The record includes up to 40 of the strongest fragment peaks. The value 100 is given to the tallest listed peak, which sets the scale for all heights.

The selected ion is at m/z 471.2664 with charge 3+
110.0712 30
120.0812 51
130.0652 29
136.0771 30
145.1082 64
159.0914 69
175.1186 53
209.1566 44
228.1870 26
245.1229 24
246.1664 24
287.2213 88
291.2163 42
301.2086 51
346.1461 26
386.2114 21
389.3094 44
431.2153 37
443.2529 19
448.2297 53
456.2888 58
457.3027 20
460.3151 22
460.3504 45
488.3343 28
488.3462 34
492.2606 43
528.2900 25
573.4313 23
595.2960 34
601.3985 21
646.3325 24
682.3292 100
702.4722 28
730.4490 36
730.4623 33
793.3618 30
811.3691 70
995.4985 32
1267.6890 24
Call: [iTRAQ4plex]-K[iTRAQ4plex]ALESFWSR, 99%
Mods: an iTRAQ 4-plex tag on the N-terminus and an iTRAQ 4-plex tag on K1 | Backbone bonds with an ion: 7 of 8 | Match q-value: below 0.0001 | From protein: 5-methyltetrahydropteroyltriglutamate--homocysteine methyltransferase (metE, B5ELU7) | Residues: 20-28 | Order not shown by the fragments: W7-S8
Fragment ions:
175.1186,y1
448.2297,y3
595.2960,y4
682.3292,y5
811.3691,y6
995.4985,y8
209.1566,b1²⁺
488.3462,b2
730.4623,b4
245.1229,y2-NH3
793.3618,y6-H2O
389.3094,a1
460.3504,a2
573.4313,a3
702.4722,a4
120.0812,immonium F
159.0914,immonium W
145.1082,tag ion

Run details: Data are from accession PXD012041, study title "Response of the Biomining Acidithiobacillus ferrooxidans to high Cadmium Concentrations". organism=Acidithiobacillus ferrooxidans ATCC 53993. Sample details: strain: ATCC 53993; material: cells; itraq mix: control (114), adapted to 100 mM CdSO4 (115), 60 min shock in 75 mM CdSO4 (116). The proteins underwent trypsin digestion. Which instrument? TripleTOF 5600.